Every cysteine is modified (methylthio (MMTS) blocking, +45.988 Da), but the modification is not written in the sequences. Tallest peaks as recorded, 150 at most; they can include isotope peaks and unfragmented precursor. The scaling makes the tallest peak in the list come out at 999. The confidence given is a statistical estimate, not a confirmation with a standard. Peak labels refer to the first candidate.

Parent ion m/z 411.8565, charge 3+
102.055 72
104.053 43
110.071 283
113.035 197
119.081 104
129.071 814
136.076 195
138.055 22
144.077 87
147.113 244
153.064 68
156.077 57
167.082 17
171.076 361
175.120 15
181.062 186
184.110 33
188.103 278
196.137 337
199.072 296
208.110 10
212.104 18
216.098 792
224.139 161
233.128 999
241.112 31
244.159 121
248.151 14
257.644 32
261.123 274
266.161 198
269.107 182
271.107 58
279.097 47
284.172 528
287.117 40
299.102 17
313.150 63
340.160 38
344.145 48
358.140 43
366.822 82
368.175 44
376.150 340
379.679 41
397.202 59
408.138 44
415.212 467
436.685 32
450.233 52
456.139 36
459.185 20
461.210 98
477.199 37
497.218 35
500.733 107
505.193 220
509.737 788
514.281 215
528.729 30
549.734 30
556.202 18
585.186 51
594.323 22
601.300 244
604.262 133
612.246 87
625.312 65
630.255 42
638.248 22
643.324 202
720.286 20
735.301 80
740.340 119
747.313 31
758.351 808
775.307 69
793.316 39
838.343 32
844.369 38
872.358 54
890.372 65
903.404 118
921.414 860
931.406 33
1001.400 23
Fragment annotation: y1 +K at 147.11; y2 +H at 284.17; y3 +M at 415.21; y3 2+ at 208.11; y4 +V at 514.28; y4 2+ at 257.64; y5 +E at 643.32; y6 +D at 758.35; y6 2+ at 379.68; y7 +Y at 921.41; y7 2+ at 461.21; y8 2+ +P at 509.74; y8 3+ at 340.16; b2 +TN at 216.10; b3 +P at 313.15; b6 +YDE at 720.29; y2-H2O at 266.16; y3-H2O at 397.20; y5-H2O at 625.31; y6-H2O at 740.34; y7-H2O at 903.40; y8-H2O 2+ at 500.73; b2-NH3 at 199.07; b4-NH3 at 459.19; a2 at 188.10; int(NP-CO) at 184.11; int(NP) at 212.10; int(PY-CO) at 233.13; int(MH-CO) at 241.11; int(PY) at 261.12; int(MH) at 269.11; int(YD) at 279.10; int(DEV) at 344.15; int(VMH) at 368.18; int(PYD) at 376.15; int(YDE) at 408.14; int(EVMH) at 497.22; int(PYDE) at 505.19; int(PYDEV) at 604.26; int(PYDEVM) at 735.30; imm E at 102.06; imm M at 104.05; imm H at 110.07; imm Y at 136.08
Matches:
#1 TNPYDEVMHK (prob. 0.99)
Modifications: none
Formula: C53H80N14O18S
Monoisotopic mass: 1232.5496 Da
Precursor mass error: -1.5 ppm
Intensity explained: 71%
Bond coverage: 8 of 9

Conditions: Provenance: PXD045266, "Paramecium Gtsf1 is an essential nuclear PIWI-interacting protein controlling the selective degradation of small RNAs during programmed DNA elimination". The sample is from Paramecium triaurelia. The sample: strain: 51; material: whole cells; time: about 1.5 h before onset of autogamy; extract: anti-FLAG immunoprecipitation. Proteins were digested with trypsin. Acquisition instrument: LTQ Orbitrap Elite.